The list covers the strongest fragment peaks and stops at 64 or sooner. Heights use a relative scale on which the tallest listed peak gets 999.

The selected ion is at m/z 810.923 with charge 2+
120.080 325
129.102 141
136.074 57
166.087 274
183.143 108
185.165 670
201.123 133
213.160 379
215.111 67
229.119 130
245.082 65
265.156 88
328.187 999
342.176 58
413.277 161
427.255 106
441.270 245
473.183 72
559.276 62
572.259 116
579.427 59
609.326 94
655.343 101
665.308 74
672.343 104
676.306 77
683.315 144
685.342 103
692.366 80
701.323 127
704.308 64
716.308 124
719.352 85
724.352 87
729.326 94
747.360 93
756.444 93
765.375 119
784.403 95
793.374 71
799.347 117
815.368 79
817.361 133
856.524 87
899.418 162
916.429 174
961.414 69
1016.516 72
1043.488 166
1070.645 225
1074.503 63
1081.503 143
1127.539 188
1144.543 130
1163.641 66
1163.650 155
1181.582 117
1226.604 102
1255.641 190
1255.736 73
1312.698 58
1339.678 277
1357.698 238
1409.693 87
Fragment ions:
328.187  b3
185.165  a2
213.160  b2
120.080  imm F
1339.678  b12-NH3
166.087  y1
441.270  b4
1255.641  b11
413.277  a4
1081.503  y9
201.123  int(TV)
229.119  int(DL)
427.255  int(VDLV)
784.403  b7
609.326  y5
265.156  y2
724.352  y6
Assignment: IVDLVDELDKDTVF, probability 0.99
PTMs: none | Chemical formula: C73H117N15O26 | Theoretical neutral mass: 1619.8294 Da | Matched intensity: 47% | Bonds covered: 10 of 13 | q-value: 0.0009 | Neutral mass: 1619.831 Da | Termini: one end was not made by the enzyme | Stretches of unproven order: I1-V2, D6-E7, K10-D11

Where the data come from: The enzyme used for digestion was trypsin.